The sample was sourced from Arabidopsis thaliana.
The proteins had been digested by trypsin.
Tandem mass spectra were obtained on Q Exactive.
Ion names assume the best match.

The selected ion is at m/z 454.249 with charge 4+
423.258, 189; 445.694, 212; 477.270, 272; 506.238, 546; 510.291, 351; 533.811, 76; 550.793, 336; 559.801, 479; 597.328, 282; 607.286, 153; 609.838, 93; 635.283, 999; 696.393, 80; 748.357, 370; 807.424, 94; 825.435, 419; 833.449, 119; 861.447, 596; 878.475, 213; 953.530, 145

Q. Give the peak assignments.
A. 423.258 is y3, 510.291 is y4, 597.328 is y5, 696.393 is y6, 825.435 is y7, 953.530 is y8, 477.270 is y8^2, 533.811 is y9^2, 506.238 is b4, 635.283 is b5, 748.357 is b6, 861.447 is b7, 559.801 is b9^2, 807.424 is y7-H2O, 550.793 is b9-H2O^2, 607.286 is a5, 833.449 is a7

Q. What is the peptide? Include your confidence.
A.
1. ARYDEIIKEVSSYLK [confident]

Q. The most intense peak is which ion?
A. The ion at m/z 635.283 is b5, corresponding to the first 5 residues (ARYDE), charge 1+.